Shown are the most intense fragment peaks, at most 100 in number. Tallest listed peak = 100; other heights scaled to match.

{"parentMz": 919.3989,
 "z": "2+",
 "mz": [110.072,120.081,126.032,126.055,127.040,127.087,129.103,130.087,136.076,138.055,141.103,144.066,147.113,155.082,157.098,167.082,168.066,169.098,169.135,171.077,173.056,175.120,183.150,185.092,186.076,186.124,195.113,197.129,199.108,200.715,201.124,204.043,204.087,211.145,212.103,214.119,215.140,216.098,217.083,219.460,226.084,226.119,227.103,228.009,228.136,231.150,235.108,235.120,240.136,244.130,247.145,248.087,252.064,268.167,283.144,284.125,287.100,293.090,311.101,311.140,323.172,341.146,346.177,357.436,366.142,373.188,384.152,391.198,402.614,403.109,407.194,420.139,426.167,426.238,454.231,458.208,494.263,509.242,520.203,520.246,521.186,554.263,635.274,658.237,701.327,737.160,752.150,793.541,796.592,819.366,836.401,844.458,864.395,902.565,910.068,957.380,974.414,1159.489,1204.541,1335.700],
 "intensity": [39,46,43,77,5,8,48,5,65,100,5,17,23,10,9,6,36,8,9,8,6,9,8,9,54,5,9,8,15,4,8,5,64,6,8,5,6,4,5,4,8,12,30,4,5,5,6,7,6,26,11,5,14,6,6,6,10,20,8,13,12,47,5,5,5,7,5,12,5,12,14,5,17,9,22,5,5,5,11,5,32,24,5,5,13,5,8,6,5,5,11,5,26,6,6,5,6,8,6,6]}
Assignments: 248.087 = y2 +N[Deamidated]N | 420.139 = y4 +N[Deamidated]G | 521.186 = y5 +T | 974.414 = y9 | 244.130 = b2 +KD | 391.198 = b3 +F | 554.263 = b4 +Y | 701.327 = b5 +F | 864.395 = b6 +Y | 1204.541 = b9 +PEN | 287.100 = y3-H2O | 403.109 = y4-NH3 | 957.380 = y9-NH3 | 226.119 = b2-H2O | 227.103 = b2-NH3 | 373.188 = b3-H2O | 836.401 = a6 | 341.146 = internal-PEN | 426.167 = internal-DFY | 454.231 = internal-PENI | 458.208 = internal-FYF | 120.081 = imm F | 136.076 = imm Y
Interpretation: KDFYFYPENITN[Deamidated]GN[Deamidated]N
Estimated confidence: 85%
Other contenders: KDFYFYPENITN[Deamidated]GNN[Deamidated] (10%)
Mods: deamidation on N12 and deamidation on N14; Formula: C84H112N18O29; Theoretical neutral mass: 1836.7843 Da; Precursor error: -0.6 ppm; Backbone bonds with an ion: 9 of 14; Neutral mass: 1836.783 Da

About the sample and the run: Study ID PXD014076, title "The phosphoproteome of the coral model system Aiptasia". The biological material was derived from Exaiptasia diaphana. Experimental condition: material: whole anemones; extract: TiO2 phosphopeptide enrichment after high pH fractionation. Digestion of the proteins employed trypsin. Fragment peaks have been charge-reduced to 1+ wherever their charge could be determined.